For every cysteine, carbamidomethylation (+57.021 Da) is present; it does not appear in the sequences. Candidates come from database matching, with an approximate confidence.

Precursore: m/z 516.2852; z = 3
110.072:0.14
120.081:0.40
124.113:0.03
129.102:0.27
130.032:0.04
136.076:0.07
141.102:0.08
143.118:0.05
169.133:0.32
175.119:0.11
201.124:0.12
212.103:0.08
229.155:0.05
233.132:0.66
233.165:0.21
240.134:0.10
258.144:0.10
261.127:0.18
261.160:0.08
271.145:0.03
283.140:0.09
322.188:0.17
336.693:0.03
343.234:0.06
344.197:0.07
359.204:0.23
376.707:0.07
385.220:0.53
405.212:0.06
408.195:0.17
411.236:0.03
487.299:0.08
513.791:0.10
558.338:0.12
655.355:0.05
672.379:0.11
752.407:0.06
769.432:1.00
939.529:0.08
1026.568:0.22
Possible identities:
1. M[+15.9949]IFISGIPNAKPSR | 0.99
Monoisotopic mass: 1545.8337 Da
Intensity explained: 80%
Bonds covered: 10 of 13
Protein: Galectin (DPMN_130760, A0A9D4H5P5)
Residues: 185-198
Measured neutral mass: 1545.834 Da
Order not shown by the fragments: M1-I2, G6-I7, P12-S13
Labelled peaks: imm(F) 120.081, y(1) 175.119, internal IS 201.124, internal PN 212.103, a(2) 233.132, internal IF-CO 233.165, internal ISG-H2O 240.134, internal ISG 258.144, b(2) 261.127, internal IF 261.160, internal PNA 283.140, y(6)^2 336.693, b(3)-CH4SO 344.197, y(3) 359.204, y(7)-NH3^2 376.707, y(7)^2 385.220, internal FISG 405.212, b(3) 408.195, internal PNAK 411.236, y(4) 487.299, y(10)^2 513.791, y(5) 558.338, y(6)-NH3 655.355, y(6) 672.379, y(7)-NH3 752.407, y(7) 769.432, y(9) 939.529, y(10) 1026.568

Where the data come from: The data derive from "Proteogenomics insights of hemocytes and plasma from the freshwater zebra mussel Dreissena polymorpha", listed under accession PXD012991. organism=Dreissena polymorpha. Protease: trypsin. Data acquired on Q Exactive.